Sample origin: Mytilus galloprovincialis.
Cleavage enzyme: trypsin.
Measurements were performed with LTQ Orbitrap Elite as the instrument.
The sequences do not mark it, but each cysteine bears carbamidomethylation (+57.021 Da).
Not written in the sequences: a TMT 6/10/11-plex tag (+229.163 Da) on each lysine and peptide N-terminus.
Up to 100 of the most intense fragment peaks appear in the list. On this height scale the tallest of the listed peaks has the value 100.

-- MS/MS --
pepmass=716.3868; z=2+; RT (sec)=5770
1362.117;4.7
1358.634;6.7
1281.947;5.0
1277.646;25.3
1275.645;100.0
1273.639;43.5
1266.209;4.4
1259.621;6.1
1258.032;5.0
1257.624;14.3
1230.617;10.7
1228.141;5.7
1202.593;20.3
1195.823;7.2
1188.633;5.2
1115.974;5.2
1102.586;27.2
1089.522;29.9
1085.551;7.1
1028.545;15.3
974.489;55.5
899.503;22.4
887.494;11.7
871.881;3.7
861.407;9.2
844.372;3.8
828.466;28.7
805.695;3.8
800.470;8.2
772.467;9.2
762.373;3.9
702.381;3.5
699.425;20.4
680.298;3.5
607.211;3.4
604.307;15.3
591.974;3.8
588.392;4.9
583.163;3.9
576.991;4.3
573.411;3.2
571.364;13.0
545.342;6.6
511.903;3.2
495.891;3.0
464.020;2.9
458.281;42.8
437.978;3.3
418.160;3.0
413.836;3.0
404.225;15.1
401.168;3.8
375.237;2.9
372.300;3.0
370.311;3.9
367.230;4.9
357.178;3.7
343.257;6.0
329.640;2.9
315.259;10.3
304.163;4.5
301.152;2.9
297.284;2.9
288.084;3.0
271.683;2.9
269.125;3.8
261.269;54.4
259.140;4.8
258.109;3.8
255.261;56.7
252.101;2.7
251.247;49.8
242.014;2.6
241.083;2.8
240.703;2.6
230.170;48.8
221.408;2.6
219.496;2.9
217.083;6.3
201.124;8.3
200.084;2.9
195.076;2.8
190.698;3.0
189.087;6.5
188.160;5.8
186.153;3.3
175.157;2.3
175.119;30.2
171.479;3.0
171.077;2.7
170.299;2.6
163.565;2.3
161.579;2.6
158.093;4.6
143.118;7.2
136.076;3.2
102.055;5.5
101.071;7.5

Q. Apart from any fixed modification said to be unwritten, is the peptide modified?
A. None.

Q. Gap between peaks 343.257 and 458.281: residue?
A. Gap: 115.024 | Match: aspartate (D) | Residue mass: 115.027

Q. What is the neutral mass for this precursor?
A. The m/z less the proton mass (1.00728), all multiplied by 2, is 1430.759 Da.

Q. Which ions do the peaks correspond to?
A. 175.12 -> y1 +R, 404.23 -> y3 +TQ, 604.31 -> y5 +AE, 861.41 -> y7 +QE, 974.49 -> y8 +L, 1089.52 -> y9 +D, 343.26 -> b1 +I, 458.28 -> b2 +D, 571.36 -> b3 +L, 699.43 -> b4 +Q, 828.47 -> b5 +E, 899.50 -> b6 +A, 1028.55 -> b7 +E, 158.09 -> y1-NH3, 844.37 -> y7-NH3, 315.26 -> a1, 800.47 -> a5, 357.18 -> internal-DLQ, 101.07 -> imm. Q, 102.06 -> imm. E, 230.17 -> intact tag

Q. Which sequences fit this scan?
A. IDLQEAETQR - firm, 99%

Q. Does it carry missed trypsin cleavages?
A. None present.

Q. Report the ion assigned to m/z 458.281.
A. The signal at m/z 458.281 corresponds to b2, namely the first 2 residues (ID), charge 1+.